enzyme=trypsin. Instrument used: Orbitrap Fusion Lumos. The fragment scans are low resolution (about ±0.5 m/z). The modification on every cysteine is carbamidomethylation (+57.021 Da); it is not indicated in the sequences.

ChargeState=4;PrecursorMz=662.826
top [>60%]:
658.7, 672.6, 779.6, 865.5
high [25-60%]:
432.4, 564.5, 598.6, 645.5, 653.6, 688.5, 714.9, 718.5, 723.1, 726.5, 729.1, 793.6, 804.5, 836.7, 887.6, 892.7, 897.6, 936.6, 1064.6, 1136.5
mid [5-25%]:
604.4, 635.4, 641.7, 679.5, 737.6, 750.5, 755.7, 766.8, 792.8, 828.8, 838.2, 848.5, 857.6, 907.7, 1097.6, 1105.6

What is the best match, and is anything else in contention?
#1 THLDSDGHLYGFLQQAFNATEKR - 99%

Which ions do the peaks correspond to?
432.4: y3, 604.4: y5, 641.7: y16+++, 653.6: y11++, 658.7: parent-H2O++++, 672.6: b12++, 718.5: y6, 726.5: b7, 729.1: b13++, 755.7: y13++, 766.8: y20+++, 792.8: b14++, 804.5: y21+++, 865.5: y7, 892.7: b16++, 936.6: y8, 1064.6: y9

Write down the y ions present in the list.
y3, y5, y6, y7, y8, y9, y11, y13, y16, y20 and y21.

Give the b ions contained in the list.
b7, b12, b13, b14 and b16.

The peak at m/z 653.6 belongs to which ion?
For m/z 653.6, the assignment is y11++: the last 11 residues (LQQAFNATEKR), charge 2+.